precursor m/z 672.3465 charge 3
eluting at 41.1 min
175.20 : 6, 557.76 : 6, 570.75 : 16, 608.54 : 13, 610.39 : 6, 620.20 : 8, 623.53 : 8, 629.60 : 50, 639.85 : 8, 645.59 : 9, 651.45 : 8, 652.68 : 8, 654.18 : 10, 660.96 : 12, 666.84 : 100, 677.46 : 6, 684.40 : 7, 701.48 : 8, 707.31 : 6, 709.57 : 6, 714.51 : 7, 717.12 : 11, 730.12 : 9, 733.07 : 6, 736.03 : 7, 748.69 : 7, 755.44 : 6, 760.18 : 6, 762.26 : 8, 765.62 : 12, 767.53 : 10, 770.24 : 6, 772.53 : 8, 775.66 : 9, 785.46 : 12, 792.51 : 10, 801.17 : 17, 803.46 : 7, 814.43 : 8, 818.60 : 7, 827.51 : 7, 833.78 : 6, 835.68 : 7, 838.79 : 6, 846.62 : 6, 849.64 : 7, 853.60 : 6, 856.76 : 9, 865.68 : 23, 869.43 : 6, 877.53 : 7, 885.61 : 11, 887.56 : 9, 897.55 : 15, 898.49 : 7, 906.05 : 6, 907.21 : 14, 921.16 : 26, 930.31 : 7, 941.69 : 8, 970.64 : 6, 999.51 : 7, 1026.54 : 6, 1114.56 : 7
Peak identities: y1+ +R (175.20) | y5+ (701.48) | y10++ (608.54) | y12++ +NE (730.12) | y13++ +A (765.62) | y14++ +A (801.17) | y15++ +E (865.68) | y16+++ +R (629.60) | b8+ (887.56) | b10+ +LN (1114.56) | b10++ (557.76) | b13++ +VTL (714.51) | b16++ +QRE (921.16) | y5-NH3+ (684.40) | y6-NH3+ (785.46) | b6-NH3+ (654.18) | b8-H2O+ (869.43) | b15++ or y15-H2O++ (856.76)
Interpretation: EREAANESLNVTLQRER, almost certain
Formula: C81H139N29O31
Theoretical neutral mass: 2014.0192 Da
Error: -0.7 ppm
Bond coverage: 11 of 16
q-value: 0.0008
Protein: MICOS complex subunit MIC25 isoform X1 (CHCHD6, A0ABM5FJR5)
Position in protein: 158-174
Organism: Pogona vitticeps

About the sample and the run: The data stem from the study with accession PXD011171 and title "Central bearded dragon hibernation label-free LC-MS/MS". The biological source of the sample is Pogona vitticeps. The protein sample was treated with trypsin for digestion. Acquisition instrument: Orbitrap Fusion Lumos. Low-resolution MS/MS; allow 0.5 m/z on fragment masses.